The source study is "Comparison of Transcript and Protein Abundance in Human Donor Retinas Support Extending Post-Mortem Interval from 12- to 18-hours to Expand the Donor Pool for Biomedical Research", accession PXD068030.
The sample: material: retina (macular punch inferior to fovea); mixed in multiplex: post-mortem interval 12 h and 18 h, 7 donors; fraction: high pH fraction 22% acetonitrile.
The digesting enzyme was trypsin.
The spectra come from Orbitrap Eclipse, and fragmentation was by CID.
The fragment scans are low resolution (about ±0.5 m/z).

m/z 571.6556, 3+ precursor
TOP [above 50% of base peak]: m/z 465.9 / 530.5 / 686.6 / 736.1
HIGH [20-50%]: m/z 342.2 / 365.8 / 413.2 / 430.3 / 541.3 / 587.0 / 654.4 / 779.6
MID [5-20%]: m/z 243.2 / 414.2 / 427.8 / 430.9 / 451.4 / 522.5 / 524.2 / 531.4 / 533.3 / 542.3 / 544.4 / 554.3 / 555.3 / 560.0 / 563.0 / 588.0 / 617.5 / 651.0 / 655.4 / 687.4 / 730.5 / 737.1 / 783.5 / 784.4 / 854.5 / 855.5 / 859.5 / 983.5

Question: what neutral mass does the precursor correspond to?
The m/z less the proton mass (1.00728), all multiplied by 3, is 1711.945 Da.

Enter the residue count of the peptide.
13 residues.

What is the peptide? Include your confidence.
(+304.21)-IQALEAELQAVSH
Assignment confidence: very strong

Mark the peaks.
{"b(10)^2": 686.6, "b(7)^2": 530.5, "b(11)^2": 736.1, "b(6)^2": 465.9, "b(8)^2": 587.0, "b(5)^2": 430.3, "y(5)": 541.3, "y(4)": 413.2, "b(4)^2": 365.8, "y(6)": 654.4, "y(3)": 342.2, "b(12)^2": 779.6, "b(3)": 617.5, "y(7)": 783.5, "y(8)": 854.5, "y(2)": 243.2, "b(5)": 859.5, "b(4)": 730.5, "b(9)^2": 651.0, "y(5) iso1": 542.3, "y(6) iso1": 655.4, "y(9)": 983.5, "y(8) iso1": 855.5, "y(7) iso1": 784.4, "y(8)^2": 427.8, "y(4) iso1": 414.2, "y(5)-17": 524.2}

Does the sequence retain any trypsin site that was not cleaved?
None were missed.

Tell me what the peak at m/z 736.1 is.
Ion: b(11)^2. m/z: 736.1. Corresponds to the first 11 residues (IQALEAELQAV), charge 2+.

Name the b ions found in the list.
b3, b4, b5, b6, b7, b8, b9, b10, b11 and b12.

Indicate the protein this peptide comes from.
Golgin subfamily A member 3 (GOLGA3, Q08378), residues 1044 to 1056.